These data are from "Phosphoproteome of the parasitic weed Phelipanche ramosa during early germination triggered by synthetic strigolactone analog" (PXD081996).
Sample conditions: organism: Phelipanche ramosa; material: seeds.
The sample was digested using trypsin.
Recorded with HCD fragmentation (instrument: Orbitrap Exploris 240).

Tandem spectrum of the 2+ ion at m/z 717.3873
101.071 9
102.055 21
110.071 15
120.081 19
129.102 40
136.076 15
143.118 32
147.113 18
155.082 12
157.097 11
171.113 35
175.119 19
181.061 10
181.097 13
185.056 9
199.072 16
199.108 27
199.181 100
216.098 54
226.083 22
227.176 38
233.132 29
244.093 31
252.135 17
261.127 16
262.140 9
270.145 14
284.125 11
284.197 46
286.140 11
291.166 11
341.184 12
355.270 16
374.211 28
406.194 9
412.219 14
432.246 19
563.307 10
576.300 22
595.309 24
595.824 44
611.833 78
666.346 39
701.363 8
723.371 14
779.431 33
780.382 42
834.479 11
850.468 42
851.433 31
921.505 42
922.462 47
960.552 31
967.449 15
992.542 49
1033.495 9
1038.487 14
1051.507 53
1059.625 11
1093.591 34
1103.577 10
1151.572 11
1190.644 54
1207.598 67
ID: LIGVEAAGFGIDSGK
Confidence: 50%
Alternative assignments: LIGVEAAGFGLDSGK (prob. 50%)
I/L variants: identical fragment masses.
Neutral mass: 1432.760 Da
Peaks accounted for, taking the likeliest candidate:
101.071 9 ?
102.055 21 Imm-E
110.071 15 ?
120.081 19 Imm-F
129.102 40 y1-H2O
136.076 15 ?
143.118 32 ?
147.113 18 y1
155.082 12 ?
157.097 11 ?
171.113 35 ?
175.119 19 ?
181.061 10 ?
181.097 13 ?
185.056 9 ?
199.072 16 ?
199.108 27 ?
199.181 100 a2
216.098 54 ?
226.083 22 ?
227.176 38 b2
233.132 29 ?
244.093 31 ?
252.135 17 ?
261.127 16 ?
262.140 9 ?
270.145 14 ?
284.125 11 ?
284.197 46 b3
286.140 11 internal-GVE
291.166 11 y3
341.184 12 ?
355.270 16 ?
374.211 28 ?
406.194 9 y4
412.219 14 ?
432.246 19 ?
563.307 10 ?
576.300 22 y6
595.309 24 ?
595.824 44 ?
611.833 78 ?
666.346 39 ?
701.363 8 ?
723.371 14 y7
779.431 33 ?
780.382 42 ?
834.479 11 ?
850.468 42 ?
851.433 31 y9
921.505 42 ?
922.462 47 y10
960.552 31 ?
967.449 15 ?
992.542 49 ?
1033.495 9 y11-H2O
1038.487 14 ?
1051.507 53 y11
1059.625 11 ?
1093.591 34 ?
1103.577 10 ?
1151.572 11 ?
1190.644 54 ?
1207.598 67 y13